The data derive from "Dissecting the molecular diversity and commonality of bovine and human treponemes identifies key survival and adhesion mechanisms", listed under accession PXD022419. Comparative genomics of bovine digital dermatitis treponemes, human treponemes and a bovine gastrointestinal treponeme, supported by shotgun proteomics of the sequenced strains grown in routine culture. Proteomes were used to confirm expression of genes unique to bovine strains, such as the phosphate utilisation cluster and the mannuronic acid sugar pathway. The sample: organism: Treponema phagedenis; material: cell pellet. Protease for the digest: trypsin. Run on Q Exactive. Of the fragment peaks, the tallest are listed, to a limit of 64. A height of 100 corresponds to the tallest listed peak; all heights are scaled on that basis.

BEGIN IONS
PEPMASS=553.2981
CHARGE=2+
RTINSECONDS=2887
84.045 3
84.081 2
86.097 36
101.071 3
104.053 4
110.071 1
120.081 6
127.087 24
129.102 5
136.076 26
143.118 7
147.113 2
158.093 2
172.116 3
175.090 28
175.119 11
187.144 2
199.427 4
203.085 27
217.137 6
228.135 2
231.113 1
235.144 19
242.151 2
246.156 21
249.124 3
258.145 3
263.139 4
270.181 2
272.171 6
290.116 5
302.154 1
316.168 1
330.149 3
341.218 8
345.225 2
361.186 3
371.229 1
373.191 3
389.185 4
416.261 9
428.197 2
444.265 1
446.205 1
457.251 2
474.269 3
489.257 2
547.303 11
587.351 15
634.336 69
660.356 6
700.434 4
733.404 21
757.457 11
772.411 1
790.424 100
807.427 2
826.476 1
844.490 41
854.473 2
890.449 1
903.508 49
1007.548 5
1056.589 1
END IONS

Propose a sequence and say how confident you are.
AMLGVSMAVAR
Confidence in the match: 99%

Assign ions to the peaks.
| m/z | ion |
|---|---|
| 790.424 | y8 |
| 634.336 | y6 |
| 903.508 | y9 |
| 86.097 | L/I immonium |
| 175.090 | a2 |
| 203.085 | b2 |
| 246.156 | y2 |
| 733.404 | y7 |
| 175.119 | y1 |
| 547.303 | y5 |
| 416.261 | y4 |
| 290.116 | internal SMA |
| 104.053 | M immonium |
| 389.185 | internal VSMA |
| 373.191 | b4 |
| 270.181 | internal LGV |
| 345.225 | y3 |
| 158.093 | y1-NH3 |
| 242.151 | internal AVA |
| 302.154 | internal MLG |
| 316.168 | b3 |
| 772.411 | y8-H2O |

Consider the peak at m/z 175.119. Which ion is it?
mz=175.119; ion=y1; description=the last residue (R), charge 1+

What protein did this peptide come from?
Enolase (eno, A0AAE6M6D2, Treponema phagedenis), residues 110 to 120; number of other genes with the same peptide: 2.

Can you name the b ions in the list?
b2, b3 and b4.